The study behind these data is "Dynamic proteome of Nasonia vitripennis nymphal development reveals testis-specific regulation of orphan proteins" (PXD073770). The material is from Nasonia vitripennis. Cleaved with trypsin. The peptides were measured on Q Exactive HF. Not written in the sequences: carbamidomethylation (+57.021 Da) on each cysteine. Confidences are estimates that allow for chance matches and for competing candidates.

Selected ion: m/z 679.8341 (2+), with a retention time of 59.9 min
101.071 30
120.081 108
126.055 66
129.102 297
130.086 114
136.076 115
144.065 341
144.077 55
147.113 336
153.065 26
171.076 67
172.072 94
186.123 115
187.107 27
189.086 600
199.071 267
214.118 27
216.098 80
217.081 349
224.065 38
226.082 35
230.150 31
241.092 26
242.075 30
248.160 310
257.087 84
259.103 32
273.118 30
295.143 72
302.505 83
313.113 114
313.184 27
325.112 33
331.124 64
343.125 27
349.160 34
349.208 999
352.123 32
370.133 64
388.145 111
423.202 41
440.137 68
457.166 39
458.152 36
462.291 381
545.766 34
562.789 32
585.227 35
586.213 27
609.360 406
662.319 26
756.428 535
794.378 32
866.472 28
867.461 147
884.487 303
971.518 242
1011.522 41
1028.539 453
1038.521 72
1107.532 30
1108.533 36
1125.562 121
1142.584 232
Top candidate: DTNGSQFFITTK (high, 99%)
Molecular formula: C60H91N15O21; Precursor mass error: +1.7 ppm; Intensity explained: 83%; Bond coverage: 10 of 11; Species: Nasonia vitripennis; Residues the ladder does not order: D1-T2
Interpreted peaks: 349.21 = y3; 189.09 = a2; 756.43 = y6; 1028.54 = y9; 609.36 = y5; 462.29 = y4; 217.08 = b2; 147.11 = y1; 248.16 = y2; 884.49 = y7; 129.10 = y1-H2O; 199.07 = b2-H2O; 971.52 = y8; 1142.58 = y10; 867.46 = y7-NH3; 1125.56 = y10-NH3; 130.09 = y1-NH3; 313.11 = b3-H2O; 388.15 = b4; 120.08 = imm F; 172.07 = internal NG; 216.10 = internal TN; 295.14 = internal FF; 331.12 = b3; 370.13 = b4-H2O; 144.08 = internal NG-CO; 1011.52 = y9-NH3; 423.20 = internal QFF; 457.17 = b5-H2O; 458.15 = b5-NH3; 585.23 = b6-H2O; 562.79 = y10-H2O++; 259.10 = internal NGS; 230.15 = y2-H2O; 101.07 = imm Q; 273.12 = internal TNG; 866.47 = y7-H2O; 586.21 = b6-NH3; 241.09 = internal NGS-H2O